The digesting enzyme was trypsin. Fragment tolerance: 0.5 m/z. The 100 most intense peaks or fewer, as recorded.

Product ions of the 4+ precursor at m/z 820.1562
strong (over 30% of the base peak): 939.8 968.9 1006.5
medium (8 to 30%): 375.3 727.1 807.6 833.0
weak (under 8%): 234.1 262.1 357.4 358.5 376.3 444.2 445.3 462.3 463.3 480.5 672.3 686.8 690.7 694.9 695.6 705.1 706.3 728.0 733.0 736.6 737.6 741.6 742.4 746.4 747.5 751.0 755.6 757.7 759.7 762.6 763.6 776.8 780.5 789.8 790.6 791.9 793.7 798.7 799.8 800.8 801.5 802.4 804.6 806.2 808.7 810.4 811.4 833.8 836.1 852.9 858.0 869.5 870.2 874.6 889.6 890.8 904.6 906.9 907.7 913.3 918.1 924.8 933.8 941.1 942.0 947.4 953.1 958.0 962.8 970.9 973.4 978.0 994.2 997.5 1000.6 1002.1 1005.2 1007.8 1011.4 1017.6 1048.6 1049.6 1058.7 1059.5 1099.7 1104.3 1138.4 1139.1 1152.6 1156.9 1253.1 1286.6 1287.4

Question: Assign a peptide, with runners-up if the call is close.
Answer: NFLSPITTKPWGSAIPDFRNEAEPSAEM[+15.9949]R
Match probability: 99%

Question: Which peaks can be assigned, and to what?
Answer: b(3) = 375.3; b(3) M+1 = 376.3; b(4) = 462.3; b(4) M+1 = 463.3; y(12)++ or y(19)+++ = 727.1; b(14)++ = 751.0; y(20)+++ = 759.7; b(15)-H2O++ = 798.7; y(21)+++ = 802.4; b(15)++ = 807.6; y(14)++ = 833.0; y(15)++ = 889.6; y(25)+++ = 939.8; y(17)++ or y(26)+++ = 968.9; y(27)+++ = 1006.5

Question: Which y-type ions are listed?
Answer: y14, y15, y20, y21, y25 and y27.

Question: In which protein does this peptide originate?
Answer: AprB (aprB, A8JZM2, Bathymodiolus thermophilus), residues 81 to 109.

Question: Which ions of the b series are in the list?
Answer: b3, b4, b14 and b15.